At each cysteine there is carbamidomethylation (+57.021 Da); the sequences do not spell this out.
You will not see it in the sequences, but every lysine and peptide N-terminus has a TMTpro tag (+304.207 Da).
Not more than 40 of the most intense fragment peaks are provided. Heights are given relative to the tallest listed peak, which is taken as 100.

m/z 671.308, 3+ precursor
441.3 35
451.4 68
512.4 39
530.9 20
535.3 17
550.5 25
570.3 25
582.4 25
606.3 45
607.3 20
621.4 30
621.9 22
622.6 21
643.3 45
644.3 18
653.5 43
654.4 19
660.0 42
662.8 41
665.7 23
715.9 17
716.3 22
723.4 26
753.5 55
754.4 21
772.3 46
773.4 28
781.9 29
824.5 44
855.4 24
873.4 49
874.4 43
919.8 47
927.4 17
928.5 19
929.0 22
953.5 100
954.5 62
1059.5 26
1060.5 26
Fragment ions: 441.3: y3, 512.4: y4, 643.3: y5, 772.3: y6, 873.4: y7, 1059.5: y8, 535.3: b2, 606.3: b3, 753.5: b4, 824.5: b5, 953.5: b6, 570.3: b7²⁺, 919.8: b13²⁺, 665.7: p-H2O³⁺, 607.3: b3+i, 644.3: y5+i, 773.4: y6+i, 954.5: b6+i
Potential peptides: {"DDAFAEWTEMAHER": "secure"}
Modified residues: only the fixed ones
Formula: C81[13C]7H127N21[15N]2O29S
Cleavages seen: 11 of 13
Taxon: Homo sapiens
Neutral mass: 2010.902 Da
Residues the ladder does not order: D1-D2, H12-E13

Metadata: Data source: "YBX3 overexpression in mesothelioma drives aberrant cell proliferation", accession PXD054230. The sample material stems from Homo sapiens. Sample details: material: cultured cells; mixed conditions: mesothelioma patient-derived cell lines 7T, 8T, 13T and healthy primary control cells. Proteins were cut into peptides with trypsin. MS/MS on Orbitrap Fusion Lumos, fragmentation by CID. The fragment scans are low resolution (about ±0.5 m/z).